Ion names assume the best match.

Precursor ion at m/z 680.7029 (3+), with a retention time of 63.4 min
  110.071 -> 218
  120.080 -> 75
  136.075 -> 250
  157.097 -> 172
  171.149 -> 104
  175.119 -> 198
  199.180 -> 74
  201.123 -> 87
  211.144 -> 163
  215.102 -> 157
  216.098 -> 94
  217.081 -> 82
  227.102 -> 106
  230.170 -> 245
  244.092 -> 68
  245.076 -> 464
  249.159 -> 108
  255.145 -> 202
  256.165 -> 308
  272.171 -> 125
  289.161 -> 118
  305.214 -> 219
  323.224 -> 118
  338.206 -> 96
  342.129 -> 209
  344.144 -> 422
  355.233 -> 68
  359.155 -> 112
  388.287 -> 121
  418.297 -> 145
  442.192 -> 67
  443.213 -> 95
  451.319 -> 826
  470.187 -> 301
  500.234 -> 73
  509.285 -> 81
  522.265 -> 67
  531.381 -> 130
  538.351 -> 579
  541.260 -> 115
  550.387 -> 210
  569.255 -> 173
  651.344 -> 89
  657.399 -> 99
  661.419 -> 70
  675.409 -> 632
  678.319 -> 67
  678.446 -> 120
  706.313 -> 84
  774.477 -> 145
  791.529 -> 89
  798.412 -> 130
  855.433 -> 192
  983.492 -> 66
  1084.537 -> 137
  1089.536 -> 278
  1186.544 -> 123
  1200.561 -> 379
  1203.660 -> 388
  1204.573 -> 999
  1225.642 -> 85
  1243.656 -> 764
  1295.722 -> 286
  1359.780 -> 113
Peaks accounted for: [(451.32, "y1 +K[TMTpro]"), (538.35, "y2 +S"), (675.41, "y3 +H"), (338.21, "y3^2"), (774.48, "y4 +V"), (509.29, "y6^2 +DQ"), (1243.66, "y8 +PE"), (157.10, "b2 +VG"), (256.17, "b3 +V"), (355.23, "b4 +V"), (657.40, "y3-18"), (1225.64, "y8-18"), (342.13, "internal PED"), (344.14, "internal VDE"), (443.21, "internal VVDE"), (470.19, "internal PEDQ"), (569.26, "internal PEDQV"), (706.31, "internal PEDQVH"), (110.07, "imm H"), (305.21, "whole tag")]
Top hit: VGVVDEVVPEDQVHSK[TMTpro]
Certainty: secure
Runners-up: none found
Mods: a TMTpro tag on K16
Calculated monoisotopic mass: 2039.0860 Da
Share of listed intensity explained: 43%
Protein: Enoyl-CoA delta isomerase 1, mitochondrial (Eci1, P42125)
Protein positions: 207-222
Residues whose order the peaks leave open: V1-G2, D5-V8, P9-E10, D11-Q12

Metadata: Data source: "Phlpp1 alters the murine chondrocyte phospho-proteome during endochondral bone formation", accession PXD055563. In terms of species, the sample is from Mus musculus. The sample: material: chondrocytes; extract: total protein (unenriched); fraction: 09. For digestion, trypsin was used. Acquisition instrument: Orbitrap Fusion Lumos.